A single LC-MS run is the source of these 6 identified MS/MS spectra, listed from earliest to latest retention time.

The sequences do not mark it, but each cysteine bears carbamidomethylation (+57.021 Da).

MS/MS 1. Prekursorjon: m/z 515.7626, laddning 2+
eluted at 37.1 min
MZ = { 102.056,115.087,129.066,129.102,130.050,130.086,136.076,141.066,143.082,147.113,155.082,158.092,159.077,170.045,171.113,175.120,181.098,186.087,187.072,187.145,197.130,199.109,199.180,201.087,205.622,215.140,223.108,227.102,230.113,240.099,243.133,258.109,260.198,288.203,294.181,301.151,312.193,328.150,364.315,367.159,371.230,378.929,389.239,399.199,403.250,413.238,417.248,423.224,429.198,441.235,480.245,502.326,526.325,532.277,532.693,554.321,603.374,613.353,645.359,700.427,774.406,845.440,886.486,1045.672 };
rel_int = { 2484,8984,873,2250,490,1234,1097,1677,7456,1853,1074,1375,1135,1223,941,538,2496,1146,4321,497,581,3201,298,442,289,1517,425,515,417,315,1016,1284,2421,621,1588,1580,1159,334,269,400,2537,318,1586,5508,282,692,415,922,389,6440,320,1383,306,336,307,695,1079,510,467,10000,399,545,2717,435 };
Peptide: NAAELDELR
Certainty: high
Chemical formula: C42H71N13O17; Theoretical neutral mass: 1029.5091 Da; Error: +1.5 ppm; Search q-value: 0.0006; Protein match: Ig-like domain-containing protein (HMPREF9195_00071, A0AA87TFY7); Observed mass: 1029.511 Da
Peak labels:
102.056: Imm-E
158.092: a2
175.120: y1
186.087: b2
240.099: b3-NH3
288.203: y2
417.248: y3
423.224: y7(2+)
532.277: y4
645.359: y5
774.406: y6
845.440: y7
Looks chimeric with: AAGEPTIELK (2+, m/z 514.79): b2 143.082, y1 147.113, y2 260.198, y3 389.239, y4 502.326, y5 603.374, y6 700.427, y8 886.486

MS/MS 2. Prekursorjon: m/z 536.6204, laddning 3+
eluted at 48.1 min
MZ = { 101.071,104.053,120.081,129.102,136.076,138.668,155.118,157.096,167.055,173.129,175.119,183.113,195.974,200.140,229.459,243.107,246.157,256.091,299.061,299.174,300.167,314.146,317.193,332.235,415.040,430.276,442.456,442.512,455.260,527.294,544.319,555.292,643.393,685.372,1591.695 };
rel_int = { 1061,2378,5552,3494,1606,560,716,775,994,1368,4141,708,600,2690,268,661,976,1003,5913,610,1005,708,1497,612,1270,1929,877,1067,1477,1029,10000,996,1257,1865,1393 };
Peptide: KDFTSIGDTVNLAAR
Certainty: high
Chemical formula: C69H114N20O24; Theoretical neutral mass: 1606.8315 Da; Error: +4.9 ppm; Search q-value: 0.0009; Protein match: Guanylate cyclase domain-containing protein (HMPREF9195_00536, A0AA87NSV4); Observed mass: 1606.839 Da
Peak labels:
120.081: Imm-F
175.119: y1
246.157: y2
299.174: internal-NLA
300.167: y3-NH3
317.193: y3
430.276: y4
527.294: y5-NH3
544.319: y5
643.393: y6

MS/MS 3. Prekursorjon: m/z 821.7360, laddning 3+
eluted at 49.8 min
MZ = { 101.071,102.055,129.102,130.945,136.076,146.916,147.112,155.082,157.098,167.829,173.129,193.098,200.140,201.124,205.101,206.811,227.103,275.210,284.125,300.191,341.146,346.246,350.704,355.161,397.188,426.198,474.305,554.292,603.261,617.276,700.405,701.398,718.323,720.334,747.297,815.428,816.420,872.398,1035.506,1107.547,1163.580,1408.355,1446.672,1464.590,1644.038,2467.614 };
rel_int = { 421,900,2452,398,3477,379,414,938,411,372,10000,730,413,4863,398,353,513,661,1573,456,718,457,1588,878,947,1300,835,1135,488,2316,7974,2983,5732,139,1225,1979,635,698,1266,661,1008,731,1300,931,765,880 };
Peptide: SIVPPMAGYTPGEGAGYDPEQAKK
Certainty: high
Chemical formula: C109H167N27O36S; Theoretical neutral mass: 2462.1788 Da; Error: +3.0 ppm; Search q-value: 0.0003; Protein match: Solute-binding protein family 5 domain-containing protein (HMPREF9195_01266, A0AA87NS15); Observed mass: 2462.186 Da
Peak labels:
101.071: Imm-Q
102.055: Imm-E
129.102: y1-H2O
136.076: Imm-Y
147.112: y1
155.082: internal-PG
173.129: a2
200.140: internal-AK
201.124: b2
227.103: internal-PE
275.210: y2
284.125: internal-PGE
300.191: b3
341.146: internal-PGEG
346.246: y3
350.704: y6(2+)
355.161: internal-PEQ
426.198: internal-PEQA
474.305: y4
554.292: internal-PEQAK
617.276: internal-PPMAGY
700.405: y6
815.428: y7
1035.506: y9
1163.580: y11
1446.672: y14

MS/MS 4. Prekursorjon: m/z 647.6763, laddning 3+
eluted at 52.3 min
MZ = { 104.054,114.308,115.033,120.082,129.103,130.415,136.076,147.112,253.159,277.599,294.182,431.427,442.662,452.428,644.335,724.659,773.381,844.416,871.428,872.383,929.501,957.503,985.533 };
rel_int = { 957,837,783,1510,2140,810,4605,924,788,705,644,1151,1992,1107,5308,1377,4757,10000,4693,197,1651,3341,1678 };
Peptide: RITASDEALLAYNTQFK
Certainty: high
Chemical formula: C86H137N23O28; Theoretical neutral mass: 1940.0003 Da; Error: +3.5 ppm; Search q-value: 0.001; Protein match: Uncharacterized protein (HMPREF9195_00429, A0AA87NTM1); Observed mass: 1940.007 Da
Peak labels:
120.082: Imm-F
129.103: y1-H2O
136.076: Imm-Y
147.112: y1
294.182: y2
644.335: b6
773.381: b7
844.416: b8
871.428: y7
929.501: a9
957.503: b9

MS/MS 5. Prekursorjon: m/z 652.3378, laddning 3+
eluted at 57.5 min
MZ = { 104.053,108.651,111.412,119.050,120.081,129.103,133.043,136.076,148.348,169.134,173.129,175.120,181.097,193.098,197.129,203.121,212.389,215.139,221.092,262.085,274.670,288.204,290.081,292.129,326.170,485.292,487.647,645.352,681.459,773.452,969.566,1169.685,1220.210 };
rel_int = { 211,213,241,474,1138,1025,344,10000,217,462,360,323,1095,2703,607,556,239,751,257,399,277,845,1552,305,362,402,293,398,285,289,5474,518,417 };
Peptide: GYYCEITVPVKIDEIR
Certainty: high
Chemical formula: C88H139N21O27S; Theoretical neutral mass: 1953.9870 Da; Error: +2.3 ppm; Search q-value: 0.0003; Protein match: Lipoprotein (HMPREF9195_00177, A0AA87TG25); Observed mass: 1953.992 Da
Peak labels:
133.043: Imm-C(cam)
136.076: Imm-Y
169.134: internal-VP-CO
175.120: y1
193.098: a2
197.129: internal-VP
215.139: internal-IT
221.092: b2
262.085: internal-CE-CO
288.204: y2
290.081: internal-CE
485.292: y8(2+)
645.352: y5
773.452: y6
969.566: y8
1169.685: y10

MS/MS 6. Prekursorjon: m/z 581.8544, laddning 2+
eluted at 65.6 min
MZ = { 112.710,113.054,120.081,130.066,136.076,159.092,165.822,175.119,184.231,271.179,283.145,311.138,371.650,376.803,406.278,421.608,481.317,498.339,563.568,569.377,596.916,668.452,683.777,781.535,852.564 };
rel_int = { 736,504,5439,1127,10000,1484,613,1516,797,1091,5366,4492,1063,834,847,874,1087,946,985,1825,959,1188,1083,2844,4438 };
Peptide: YFALVAPIIR
Certainty: very high
Chemical formula: C58H91N13O12; Theoretical neutral mass: 1161.6910 Da; Error: +2.8 ppm; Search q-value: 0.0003; Protein match: Guanylate cyclase domain-containing protein (HMPREF9195_01930, A0AA87NPT8); Observed mass: 1161.694 Da
Peak labels:
120.081: Imm-F
136.076: Imm-Y
175.119: y1
271.179: y2-NH3
283.145: a2
311.138: b2
481.317: y4-NH3
498.339: y4
569.377: y5
668.452: y6
781.535: y7
852.564: y8

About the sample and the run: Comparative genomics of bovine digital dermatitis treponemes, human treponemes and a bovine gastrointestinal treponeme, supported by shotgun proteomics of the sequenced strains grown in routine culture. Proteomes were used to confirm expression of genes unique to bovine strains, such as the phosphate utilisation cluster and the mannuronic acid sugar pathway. The sample: material: cell pellet. Digestion protease: trypsin. Instrument: Q Exactive.